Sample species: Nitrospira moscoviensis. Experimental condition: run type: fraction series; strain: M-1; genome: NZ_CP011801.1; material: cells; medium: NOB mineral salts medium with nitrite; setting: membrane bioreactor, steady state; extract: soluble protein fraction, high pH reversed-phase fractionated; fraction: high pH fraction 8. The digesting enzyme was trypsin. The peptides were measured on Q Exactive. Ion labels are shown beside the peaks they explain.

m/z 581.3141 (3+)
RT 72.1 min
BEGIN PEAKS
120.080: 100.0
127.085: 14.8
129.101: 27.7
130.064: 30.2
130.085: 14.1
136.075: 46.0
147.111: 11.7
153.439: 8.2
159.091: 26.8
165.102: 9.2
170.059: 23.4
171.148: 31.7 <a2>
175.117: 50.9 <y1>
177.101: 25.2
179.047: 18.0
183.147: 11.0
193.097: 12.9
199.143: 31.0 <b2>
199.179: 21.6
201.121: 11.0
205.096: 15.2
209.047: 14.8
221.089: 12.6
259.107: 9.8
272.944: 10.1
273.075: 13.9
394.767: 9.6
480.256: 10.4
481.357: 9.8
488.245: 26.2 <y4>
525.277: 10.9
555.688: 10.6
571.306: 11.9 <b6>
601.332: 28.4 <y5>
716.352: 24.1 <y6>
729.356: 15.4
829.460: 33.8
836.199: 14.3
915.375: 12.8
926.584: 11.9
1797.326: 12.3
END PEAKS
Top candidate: VVVTGDITQIDLPTDR
Chance of being right: 90%
Modifications: none
Calculated monoisotopic mass: 1740.9258 Da
Organism: Nitrospira moscoviensis
Measured neutral mass: 1740.920 Da